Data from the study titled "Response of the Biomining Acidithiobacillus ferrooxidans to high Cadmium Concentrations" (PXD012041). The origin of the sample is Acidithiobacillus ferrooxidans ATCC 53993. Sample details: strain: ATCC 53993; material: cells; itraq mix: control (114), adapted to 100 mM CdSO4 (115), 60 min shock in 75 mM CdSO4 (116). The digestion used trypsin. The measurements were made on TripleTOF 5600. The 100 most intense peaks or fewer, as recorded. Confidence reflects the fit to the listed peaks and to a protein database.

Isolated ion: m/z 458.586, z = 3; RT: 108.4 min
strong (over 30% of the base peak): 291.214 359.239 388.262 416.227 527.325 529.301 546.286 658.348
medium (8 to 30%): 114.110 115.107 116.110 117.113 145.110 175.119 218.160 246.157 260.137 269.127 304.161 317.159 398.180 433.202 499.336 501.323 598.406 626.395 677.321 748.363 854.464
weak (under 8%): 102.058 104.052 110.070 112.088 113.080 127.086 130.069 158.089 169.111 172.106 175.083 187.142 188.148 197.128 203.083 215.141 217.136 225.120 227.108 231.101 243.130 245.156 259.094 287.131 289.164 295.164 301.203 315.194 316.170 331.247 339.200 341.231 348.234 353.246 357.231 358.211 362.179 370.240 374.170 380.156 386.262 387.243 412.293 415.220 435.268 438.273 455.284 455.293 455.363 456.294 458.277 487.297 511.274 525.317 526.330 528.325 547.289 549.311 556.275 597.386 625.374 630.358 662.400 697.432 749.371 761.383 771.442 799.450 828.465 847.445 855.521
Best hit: [+144.1021]-TLPAVAMLEER
Conf.: 0.99
Matched intensity: 48%; Backbone bonds with an ion: 10 of 10; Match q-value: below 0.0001; Residues the ladder does not order: none
What each peak is:
imm. M	104.052
tag reporter	114.110
tag reporter	115.107
tag reporter	116.110
tag reporter	117.113
whole tag	145.110
y1-NH3	158.089
y1	175.119
a1	218.160
b1	246.157
y2-NH3	287.131
y2	304.161
AML internal	316.170
a2	331.247
PAVA internal	339.200
b2-H2O	341.231
b2	359.239
MLE internal	374.170
y7-H2O++	415.220
y3	433.202
b3-H2O	438.273
b3	456.294
a4	499.336
b4	527.325
b4 isotope	528.325
y4	546.286
y4 isotope	547.289
a5	598.406
b5	626.395
y5	677.321
b6	697.432
y6	748.363
y6 isotope	749.371
b7	828.465
y7	847.445